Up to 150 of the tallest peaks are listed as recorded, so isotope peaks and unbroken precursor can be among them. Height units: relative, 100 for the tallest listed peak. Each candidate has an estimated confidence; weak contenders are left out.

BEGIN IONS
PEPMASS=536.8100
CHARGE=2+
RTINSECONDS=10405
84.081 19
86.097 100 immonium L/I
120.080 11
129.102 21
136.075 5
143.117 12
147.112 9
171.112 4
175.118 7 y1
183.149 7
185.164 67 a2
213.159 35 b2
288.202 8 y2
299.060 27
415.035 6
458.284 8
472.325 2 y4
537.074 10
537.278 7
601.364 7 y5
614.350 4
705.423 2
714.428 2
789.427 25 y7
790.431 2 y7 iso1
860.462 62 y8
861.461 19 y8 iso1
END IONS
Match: VLAGMEALLR 99%
Calculated monoisotopic mass: 1071.6111 Da | Precursor error: -5.2 ppm | Matched intensity: 69% | Source protein: Transcriptional regulator, tetR family (PP_1515, Q88MQ5) | Species: Pseudomonas putida

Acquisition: The origin of the sample is Pseudomonas putida KT2440. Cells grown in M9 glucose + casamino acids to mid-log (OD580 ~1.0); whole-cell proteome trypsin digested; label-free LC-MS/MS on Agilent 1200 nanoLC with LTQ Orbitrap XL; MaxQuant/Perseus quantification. Experimental condition: strain: PaW85 (KT2440 isogenic); material: whole cells; genotype: wild type; medium: M9 glucose + casamino acids; time: mid-log phase. Enzyme: trypsin. Spectra from LTQ Orbitrap XL.